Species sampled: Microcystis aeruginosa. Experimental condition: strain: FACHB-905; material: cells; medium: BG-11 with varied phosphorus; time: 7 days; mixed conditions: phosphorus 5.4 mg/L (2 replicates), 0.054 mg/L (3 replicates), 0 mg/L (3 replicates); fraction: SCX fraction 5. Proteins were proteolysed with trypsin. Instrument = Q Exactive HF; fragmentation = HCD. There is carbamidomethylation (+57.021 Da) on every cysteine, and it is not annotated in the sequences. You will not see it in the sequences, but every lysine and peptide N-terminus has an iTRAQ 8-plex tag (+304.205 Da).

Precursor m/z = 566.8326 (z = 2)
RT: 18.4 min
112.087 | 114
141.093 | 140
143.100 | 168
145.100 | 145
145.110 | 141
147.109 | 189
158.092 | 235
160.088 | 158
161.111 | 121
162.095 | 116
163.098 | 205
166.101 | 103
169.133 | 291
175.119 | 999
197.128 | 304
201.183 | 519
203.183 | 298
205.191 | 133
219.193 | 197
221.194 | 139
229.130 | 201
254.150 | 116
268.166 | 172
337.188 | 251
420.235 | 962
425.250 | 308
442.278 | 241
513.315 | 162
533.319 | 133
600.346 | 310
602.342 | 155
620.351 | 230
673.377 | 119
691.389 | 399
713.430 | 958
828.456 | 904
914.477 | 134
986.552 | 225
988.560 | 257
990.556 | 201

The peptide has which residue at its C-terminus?
Arginine (R)

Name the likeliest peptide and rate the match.
DLSAPVAR (confidence 99%)

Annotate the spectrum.
immonium R-NH3 112.09
y1-NH3 158.09
internal-PV-CO 169.13
y1 175.12
internal-PV 197.13
y2-NH3 229.13
internal-APV 268.17
b1 420.24
y4-NH3 425.25
y4 442.28
y5 513.32
b2 533.32
y6 600.35
b3-H2O 602.34
b3 620.35
b4-H2O 673.38
b4 691.39
y7 713.43

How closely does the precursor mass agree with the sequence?
Calculation gives m/z 566.8350, hence an error of -4.3 ppm.